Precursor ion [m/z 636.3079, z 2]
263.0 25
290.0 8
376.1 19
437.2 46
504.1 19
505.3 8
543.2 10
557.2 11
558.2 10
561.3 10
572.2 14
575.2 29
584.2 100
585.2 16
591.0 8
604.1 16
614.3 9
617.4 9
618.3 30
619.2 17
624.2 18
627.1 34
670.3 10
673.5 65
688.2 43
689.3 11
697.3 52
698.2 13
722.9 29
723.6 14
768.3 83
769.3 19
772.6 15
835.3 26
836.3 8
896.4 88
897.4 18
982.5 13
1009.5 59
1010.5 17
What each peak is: y_2 +DR at 290.0, y_3 +F at 437.2, y_4 +F at 584.2, y_5 +L at 697.3, y_6 +A at 768.3, y_7 +Q at 896.4, y_8 +I at 1009.5, b_2 +DM[+15.9949] at 263.0, b_3 +I at 376.1, b_4 +Q at 504.1, b_5 +A at 575.2, b_6 +L at 688.2, b_7 +F at 835.3, b_8 +F at 982.5, b_5-H2O at 557.2, b_6-H2O at 670.3, p-H2O^2 at 627.1, y_4 M+1 at 585.2, b_6 M+1 at 689.3, y_5 M+1 at 698.2, y_6 M+1 at 769.3, b_7 M+1 at 836.3, y_7 M+1 at 897.4, y_8 M+1 at 1010.5
Match: DM[+15.9949]IQALFFDR
Match confidence: almost certain, 99%
Modifications: oxidation on M2; Matched intensity: 73%; Bond coverage: 7 of 9; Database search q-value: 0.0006; Observed mass: 1270.601 Da; Order not shown by the fragments: D1-M2, D9-R10

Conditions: Proteins were proteolysed with trypsin. The instrument was LTQ Orbitrap Velos, and the fragmentation method was CID. Expect fragment mass errors of up to 0.5 m/z.